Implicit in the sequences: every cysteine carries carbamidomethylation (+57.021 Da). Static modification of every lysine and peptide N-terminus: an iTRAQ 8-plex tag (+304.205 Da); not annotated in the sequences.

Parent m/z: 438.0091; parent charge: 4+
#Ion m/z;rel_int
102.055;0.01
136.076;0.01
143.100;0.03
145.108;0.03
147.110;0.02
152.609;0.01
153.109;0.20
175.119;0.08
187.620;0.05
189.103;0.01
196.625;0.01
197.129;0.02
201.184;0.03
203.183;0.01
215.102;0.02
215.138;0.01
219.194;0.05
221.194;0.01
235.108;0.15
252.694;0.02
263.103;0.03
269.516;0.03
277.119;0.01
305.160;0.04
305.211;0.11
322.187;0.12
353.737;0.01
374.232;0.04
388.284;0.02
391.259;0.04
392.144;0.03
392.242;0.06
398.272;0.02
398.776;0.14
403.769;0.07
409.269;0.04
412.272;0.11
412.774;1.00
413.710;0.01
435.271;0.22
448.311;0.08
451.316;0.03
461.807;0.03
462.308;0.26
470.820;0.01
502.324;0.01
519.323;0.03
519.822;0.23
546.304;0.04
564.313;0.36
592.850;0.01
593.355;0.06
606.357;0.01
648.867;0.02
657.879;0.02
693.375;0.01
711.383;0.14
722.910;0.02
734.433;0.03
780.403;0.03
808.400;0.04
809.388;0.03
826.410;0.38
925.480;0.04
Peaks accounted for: 175.119: y1 +R, 322.187: y2 +F, 435.271: y3 +I, 564.313: y4 +E, 711.383: y5 +F, 826.410: y6 +N[+0.9840], 413.710: y6²⁺, 925.480: y7 +V, 392.242: b1 +S, 412.774: b2²⁺ +K, 462.308: b3²⁺ +V, 519.822: b4²⁺ +N[+0.9840], 593.355: b5²⁺ +F, 657.879: b6²⁺ +E, 305.160: y2-NH3, 546.304: y4-H2O, 693.375: y5-H2O, 808.400: y6-H2O, 809.388: y6-NH3, 403.769: b2-H2O²⁺, 648.867: b6-H2O²⁺, 215.102: internal-VN[+0.9840], 235.108: internal-N[+0.9840]F-CO, 263.103: internal-N[+0.9840]F, 277.119: internal-FE, 392.144: internal-N[+0.9840]FE, 102.055: imm(E), 305.211: cleaved tag
Sequence: SKVN[+0.9840]FEIFR 99%
Mods: deamidation on N4
Precursor mass error: -0.5 ppm
Share of listed intensity explained: 73%
Bonds covered: 8 of 8
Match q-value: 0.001
From protein: Iron starvation induced protein (ISIP2A, B7FYL2)
Location: 344-352
Organism: Phaeodactylum tricornutum
Residues the ladder does not order: none

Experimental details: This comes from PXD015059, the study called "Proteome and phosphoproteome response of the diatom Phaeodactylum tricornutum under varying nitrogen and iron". The sample originates from Phaeodactylum tricornutum. Recorded for this sample: material: cells. Digestion enzyme: trypsin. Instrument for these spectra: LTQ Orbitrap Velos.